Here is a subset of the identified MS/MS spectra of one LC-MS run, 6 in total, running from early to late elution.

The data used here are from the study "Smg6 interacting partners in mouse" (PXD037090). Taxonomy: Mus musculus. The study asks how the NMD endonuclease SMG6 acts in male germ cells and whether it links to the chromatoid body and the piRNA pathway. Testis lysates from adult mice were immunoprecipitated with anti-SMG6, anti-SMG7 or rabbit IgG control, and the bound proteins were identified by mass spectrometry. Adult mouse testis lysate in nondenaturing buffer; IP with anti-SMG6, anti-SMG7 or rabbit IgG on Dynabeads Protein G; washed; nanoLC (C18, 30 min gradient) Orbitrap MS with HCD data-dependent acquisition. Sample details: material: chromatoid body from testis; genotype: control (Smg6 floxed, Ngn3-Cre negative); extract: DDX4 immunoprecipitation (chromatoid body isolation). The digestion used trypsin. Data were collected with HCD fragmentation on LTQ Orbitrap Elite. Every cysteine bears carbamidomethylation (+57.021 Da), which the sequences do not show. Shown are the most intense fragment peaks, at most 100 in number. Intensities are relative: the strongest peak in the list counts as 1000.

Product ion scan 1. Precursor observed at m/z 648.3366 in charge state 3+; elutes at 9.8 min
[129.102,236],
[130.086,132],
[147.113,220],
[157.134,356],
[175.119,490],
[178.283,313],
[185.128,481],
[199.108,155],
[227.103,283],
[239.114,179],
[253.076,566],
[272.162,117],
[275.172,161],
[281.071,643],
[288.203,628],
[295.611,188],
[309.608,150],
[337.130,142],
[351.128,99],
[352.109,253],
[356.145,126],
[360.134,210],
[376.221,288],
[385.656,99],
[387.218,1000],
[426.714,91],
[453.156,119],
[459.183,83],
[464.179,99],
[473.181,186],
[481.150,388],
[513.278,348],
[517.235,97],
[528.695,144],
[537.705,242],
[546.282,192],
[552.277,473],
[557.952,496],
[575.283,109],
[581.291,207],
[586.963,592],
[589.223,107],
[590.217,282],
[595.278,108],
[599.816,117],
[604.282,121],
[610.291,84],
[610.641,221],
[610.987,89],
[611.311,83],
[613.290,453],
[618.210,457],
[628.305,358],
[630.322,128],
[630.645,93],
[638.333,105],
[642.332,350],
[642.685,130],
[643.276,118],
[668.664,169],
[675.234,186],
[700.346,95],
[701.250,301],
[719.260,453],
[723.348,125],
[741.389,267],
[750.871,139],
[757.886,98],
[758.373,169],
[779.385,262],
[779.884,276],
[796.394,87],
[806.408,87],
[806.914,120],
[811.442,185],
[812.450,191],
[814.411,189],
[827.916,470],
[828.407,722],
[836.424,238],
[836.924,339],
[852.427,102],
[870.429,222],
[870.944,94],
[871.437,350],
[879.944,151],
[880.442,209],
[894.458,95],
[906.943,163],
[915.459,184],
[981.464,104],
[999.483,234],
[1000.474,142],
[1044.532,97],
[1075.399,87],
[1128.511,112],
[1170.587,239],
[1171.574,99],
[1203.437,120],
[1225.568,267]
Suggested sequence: LASPGTSRPSSEAREELR - very likely, 90%
Matched peaks: y6++ (387.22) | b16++ (828.41) | y2+ (288.20) | y16+++ (586.96) | y15+++ (557.95) | y1+ (175.12) | b2+ (185.13) | y15-NH3++ (827.92) | internal PSSEAR (628.31) | a2+ (157.13) | y16-NH3++ (871.44) | precursor-H2O+++ (642.33) | y15++ 13C (836.92) | y14-NH3++ 13C (779.88) | y14-NH3++ (779.39) | b12+ (1170.59) | y15++ (836.42) | y17+++ (610.64) | y16++ 13C (880.44) | y4+ (546.28) | y17++ (915.46) | y17-NH3++ (906.94) | y16++ (879.94) | y13-NH3++ (750.87) | b3+ (272.16) | y12-NH3++ (700.35) | y16-H2O++ (870.94)

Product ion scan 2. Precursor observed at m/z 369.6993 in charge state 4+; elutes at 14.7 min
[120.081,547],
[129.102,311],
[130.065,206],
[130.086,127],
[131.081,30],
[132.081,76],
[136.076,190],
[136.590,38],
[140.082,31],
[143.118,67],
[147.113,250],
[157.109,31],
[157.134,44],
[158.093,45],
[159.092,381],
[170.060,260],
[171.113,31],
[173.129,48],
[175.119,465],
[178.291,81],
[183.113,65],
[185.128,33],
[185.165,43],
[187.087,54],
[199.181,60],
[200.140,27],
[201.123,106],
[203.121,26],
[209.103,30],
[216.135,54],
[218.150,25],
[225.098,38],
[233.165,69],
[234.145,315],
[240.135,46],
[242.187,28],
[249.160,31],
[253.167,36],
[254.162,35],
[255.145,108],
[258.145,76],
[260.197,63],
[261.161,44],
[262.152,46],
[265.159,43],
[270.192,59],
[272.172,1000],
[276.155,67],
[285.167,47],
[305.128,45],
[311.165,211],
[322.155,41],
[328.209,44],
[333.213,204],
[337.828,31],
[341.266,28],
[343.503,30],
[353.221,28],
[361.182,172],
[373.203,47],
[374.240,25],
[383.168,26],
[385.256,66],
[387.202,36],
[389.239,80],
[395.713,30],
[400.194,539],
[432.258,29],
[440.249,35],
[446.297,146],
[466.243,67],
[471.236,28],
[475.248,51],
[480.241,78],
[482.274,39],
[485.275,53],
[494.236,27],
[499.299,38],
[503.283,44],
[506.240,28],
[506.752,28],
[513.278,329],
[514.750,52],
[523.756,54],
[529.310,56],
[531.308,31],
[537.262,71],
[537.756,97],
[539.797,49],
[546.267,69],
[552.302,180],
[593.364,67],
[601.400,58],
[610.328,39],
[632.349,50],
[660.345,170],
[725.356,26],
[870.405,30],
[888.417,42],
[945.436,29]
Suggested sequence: EVRKDYWNLPR - very likely, 90%
Matched peaks: y2+ (272.17) | y1+ (175.12) | W immonium (159.09) | Y immonium (136.08) | y2-NH3+ (255.15) | a2+ (201.12) | b8-NH3++ (537.76) | b7-H2O++ (480.24) | b8-H2O++ (537.26) | b8++ (546.27) | y3+ (385.26) | y1-NH3+ (158.09) | y4-NH3+ (482.27) | b5-H2O+ (610.33) | y4+ (499.30) | y2++ (136.59) | b6-H2O++ (387.20) | y2-H2O+ (254.16) | y1-H2O+ (157.11)

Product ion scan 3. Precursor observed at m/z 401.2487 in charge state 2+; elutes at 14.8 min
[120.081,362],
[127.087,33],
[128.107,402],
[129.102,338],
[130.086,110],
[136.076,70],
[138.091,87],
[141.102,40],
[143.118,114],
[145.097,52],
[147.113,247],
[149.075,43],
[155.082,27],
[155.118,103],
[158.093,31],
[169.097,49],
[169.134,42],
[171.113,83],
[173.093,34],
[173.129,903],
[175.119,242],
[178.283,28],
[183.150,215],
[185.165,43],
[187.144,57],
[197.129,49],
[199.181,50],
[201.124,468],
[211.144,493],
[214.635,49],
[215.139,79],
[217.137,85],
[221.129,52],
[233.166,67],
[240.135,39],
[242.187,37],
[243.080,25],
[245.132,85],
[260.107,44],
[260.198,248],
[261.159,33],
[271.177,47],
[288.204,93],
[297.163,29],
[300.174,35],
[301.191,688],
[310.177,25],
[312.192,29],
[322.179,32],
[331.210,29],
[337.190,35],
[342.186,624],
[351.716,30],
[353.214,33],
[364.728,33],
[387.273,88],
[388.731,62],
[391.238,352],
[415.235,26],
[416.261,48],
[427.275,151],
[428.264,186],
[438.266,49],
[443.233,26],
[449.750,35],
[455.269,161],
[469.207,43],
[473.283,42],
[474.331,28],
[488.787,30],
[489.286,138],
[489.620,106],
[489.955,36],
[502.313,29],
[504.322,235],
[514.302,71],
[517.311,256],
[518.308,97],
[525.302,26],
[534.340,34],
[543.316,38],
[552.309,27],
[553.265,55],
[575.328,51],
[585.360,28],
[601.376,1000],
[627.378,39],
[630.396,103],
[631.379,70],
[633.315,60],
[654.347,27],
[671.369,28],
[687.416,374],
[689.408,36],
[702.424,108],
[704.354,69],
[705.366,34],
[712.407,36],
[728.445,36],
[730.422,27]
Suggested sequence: VTPLMIK - near certain, 99%
Matched peaks: y5+ (601.38) | a2+ (173.13) | y5++ (301.19) | internal PLM (342.19) | b2+ (201.12) | y3+ (391.24) | y1-H2O+ (129.10) | y2+ (260.20) | y1+ (147.11) | y4+ (504.32) | internal PLMI (455.27) | y1-NH3+ (130.09) | y6+ (702.42) | y2-H2O+ (242.19) | y6++ (351.72) | internal TPL (312.19) | internal TPLM (443.23)

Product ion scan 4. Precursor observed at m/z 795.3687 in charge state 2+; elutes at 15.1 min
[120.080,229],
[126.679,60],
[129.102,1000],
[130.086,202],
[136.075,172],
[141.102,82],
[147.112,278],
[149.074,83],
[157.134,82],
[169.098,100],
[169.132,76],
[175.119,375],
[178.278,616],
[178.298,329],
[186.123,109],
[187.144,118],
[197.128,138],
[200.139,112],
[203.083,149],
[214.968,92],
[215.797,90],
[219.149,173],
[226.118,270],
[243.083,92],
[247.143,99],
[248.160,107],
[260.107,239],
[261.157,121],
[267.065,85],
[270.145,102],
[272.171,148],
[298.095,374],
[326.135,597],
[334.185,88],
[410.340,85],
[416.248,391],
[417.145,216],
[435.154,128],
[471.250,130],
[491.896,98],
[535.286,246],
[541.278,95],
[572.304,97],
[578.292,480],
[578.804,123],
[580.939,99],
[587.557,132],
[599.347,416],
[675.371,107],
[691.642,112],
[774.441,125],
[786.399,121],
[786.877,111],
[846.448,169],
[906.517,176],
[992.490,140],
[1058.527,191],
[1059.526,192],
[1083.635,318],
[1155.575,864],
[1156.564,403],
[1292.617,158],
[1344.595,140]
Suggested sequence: HCHPPDMGGLEALR - very likely, 90%
Matched peaks: y11+ (1155.58) | y11++ (578.29) | y1+ (175.12) | b2+ (298.10) | b3-H2O+ (417.15) | y10+ 13C (1059.53) | y10+ (1058.53) | y8+ (846.45) | y4-NH3+ (471.25) | b3+ (435.15)

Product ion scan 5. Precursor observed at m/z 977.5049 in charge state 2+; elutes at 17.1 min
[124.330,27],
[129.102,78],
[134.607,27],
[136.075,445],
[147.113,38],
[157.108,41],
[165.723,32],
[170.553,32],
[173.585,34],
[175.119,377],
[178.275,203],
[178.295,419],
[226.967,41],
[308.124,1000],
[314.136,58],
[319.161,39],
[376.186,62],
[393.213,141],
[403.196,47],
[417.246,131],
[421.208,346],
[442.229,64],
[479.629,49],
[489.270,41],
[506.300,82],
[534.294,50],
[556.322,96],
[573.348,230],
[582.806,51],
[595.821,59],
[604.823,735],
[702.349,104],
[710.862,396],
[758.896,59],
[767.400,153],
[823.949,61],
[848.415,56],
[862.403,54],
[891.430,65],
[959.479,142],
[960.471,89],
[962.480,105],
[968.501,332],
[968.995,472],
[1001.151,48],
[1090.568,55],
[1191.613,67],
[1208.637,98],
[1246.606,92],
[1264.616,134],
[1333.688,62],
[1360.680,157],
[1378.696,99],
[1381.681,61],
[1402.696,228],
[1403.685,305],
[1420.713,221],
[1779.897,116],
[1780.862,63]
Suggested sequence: SGYLLPDTKAYGDRIER - very likely, 90%
Matched peaks: b3+ (308.12) | y10++ (604.82) | precursor-NH3++ (969.00) | Y immonium (136.08) | y12++ (710.86) | y1+ (175.12) | b4+ (421.21) | precursor-H2O++ (968.50) | y12-NH3+ (1403.69) | y4+ (573.35) | y12-H2O+ (1402.70) | y12+ (1420.71) | y13++ (767.40) | a4+ (393.21) | y3+ (417.25) | b16+ (1779.90) | y8-NH3+ (962.48) | y12-NH3++ (702.35) | y10+ (1208.64) | y4-NH3+ (556.32) | a5+ (506.30) | b11-H2O+ (1191.61) | y7-NH3+ (891.43) | internal PDTK (442.23) | b13+ (1381.68) | y14++ (823.95) | y13-NH3++ (758.90) | y10-H2O++ (595.82) | internal PDT (314.14) | y9-NH3+ (1090.57) | b5+ (534.29) | b4-H2O+ (403.20) | y1-H2O+ (157.11)

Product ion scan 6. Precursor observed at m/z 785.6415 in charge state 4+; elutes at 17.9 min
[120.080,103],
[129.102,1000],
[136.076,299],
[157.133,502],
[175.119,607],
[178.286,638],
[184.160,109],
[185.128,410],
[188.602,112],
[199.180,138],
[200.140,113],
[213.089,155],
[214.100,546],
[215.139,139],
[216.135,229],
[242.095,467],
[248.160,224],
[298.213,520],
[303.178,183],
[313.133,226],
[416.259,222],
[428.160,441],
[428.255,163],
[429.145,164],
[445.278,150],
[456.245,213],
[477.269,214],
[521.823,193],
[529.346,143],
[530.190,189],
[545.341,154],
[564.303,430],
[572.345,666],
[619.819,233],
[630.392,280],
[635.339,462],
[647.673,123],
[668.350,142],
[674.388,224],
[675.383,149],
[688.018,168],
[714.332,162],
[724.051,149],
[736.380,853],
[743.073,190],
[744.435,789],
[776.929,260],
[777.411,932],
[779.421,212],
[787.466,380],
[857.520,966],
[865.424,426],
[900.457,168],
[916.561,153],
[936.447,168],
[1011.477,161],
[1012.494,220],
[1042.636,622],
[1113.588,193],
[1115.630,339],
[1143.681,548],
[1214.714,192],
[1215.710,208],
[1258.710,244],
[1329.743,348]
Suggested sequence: ALLLSKLEYEEHKQDYENAETASTQTK - very likely, 90%
Matched peaks: y1-H2O+ (129.10) | y7+ (736.38) | b3+ (298.21) | a2+ (157.13) | y6+ (635.34) | y5+ (564.30) | y8+ (865.42) | b2+ (185.13) | Y immonium (136.08) | y2+ (248.16) | y4+ (477.27) | y9+ (936.45)